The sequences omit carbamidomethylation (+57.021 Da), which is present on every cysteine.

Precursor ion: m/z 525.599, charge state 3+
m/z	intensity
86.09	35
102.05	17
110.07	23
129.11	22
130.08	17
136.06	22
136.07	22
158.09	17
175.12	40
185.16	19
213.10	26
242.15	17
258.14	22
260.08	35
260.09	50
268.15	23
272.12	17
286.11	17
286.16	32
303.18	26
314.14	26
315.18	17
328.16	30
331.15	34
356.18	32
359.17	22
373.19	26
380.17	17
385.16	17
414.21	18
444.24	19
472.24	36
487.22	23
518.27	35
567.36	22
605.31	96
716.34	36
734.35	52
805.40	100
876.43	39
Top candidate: SGDVLAGVAAESSQQR, probability 99%
Modified residues: none | Calculated mass: 1573.7696 Da | Cleavages seen: 9 of 15 | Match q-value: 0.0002 | Residues the ladder does not order: S1-D3, V4-L5, A6-V8, S13-Q14
Peak annotations: 86.09 (imm. L/I); 158.09 (y1-NH3); 175.12 (y1); 260.09 (b3); 286.16 (y2-NH3); 303.18 (y2); 359.17 (y6-NH3^2); 414.21 (y3-NH3); 472.24 (b5); 518.27 (y4); 605.31 (y5); 716.34 (y6-H2O); 734.35 (y6); 805.40 (y7); 876.43 (y8)

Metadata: Origin (species): Klebsiella pneumoniae. Protease for the digest: trypsin. Analysis was carried out on TripleTOF 5600.